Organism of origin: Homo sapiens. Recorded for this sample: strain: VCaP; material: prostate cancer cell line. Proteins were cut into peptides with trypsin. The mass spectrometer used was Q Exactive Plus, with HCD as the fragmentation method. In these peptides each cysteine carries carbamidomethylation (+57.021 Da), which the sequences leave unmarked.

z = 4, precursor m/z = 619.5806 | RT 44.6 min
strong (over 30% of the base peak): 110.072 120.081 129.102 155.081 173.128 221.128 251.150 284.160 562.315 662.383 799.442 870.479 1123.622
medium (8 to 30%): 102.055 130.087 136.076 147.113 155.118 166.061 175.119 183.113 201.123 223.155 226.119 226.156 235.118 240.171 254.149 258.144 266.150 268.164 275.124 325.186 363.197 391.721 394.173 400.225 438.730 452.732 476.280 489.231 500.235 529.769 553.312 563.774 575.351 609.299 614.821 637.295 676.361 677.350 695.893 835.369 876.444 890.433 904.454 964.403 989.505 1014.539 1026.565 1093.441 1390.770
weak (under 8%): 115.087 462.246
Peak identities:
110.072  Imm-H
120.081  Imm-F
155.081  int(PG)
173.128  a2+
175.119  y1+
183.113  b2-H2O+
201.123  b2+
226.119  int(PQ)
235.118  int(HP)
254.149  int(PGV)
268.164  int(PGI)
275.124  int(HH)
284.160  b3-H2O+
325.186  int(GIPG)
363.197  y3+
400.225  y7++
462.246  int(PGVAH)
476.280  y4+
500.235  int(PQHH)
553.312  y11-H2O++
562.315  y11++
575.351  y5+
637.295  int(PQHHH)
662.383  y6+
676.361  y19+++
695.893  y14++
799.442  y7+
870.479  y8+
1026.565  y10+
1123.622  y11+
1390.770  y14+
Proposed sequence: LSTFPQHHHPGIPGVAHSVISTR (prob. 99%)
Monoisotopic mass: 2474.2931 Da
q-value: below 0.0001
Source protein: Nuclear factor 1 B-type (NFIB, O00712)
Location: 336-358
Organism: Homo sapiens
Measured neutral mass: 2474.293 Da
Order not shown by the fragments: L1-S2, T3-F4, P5-H9, P10-I12, G14-V15, S21-T22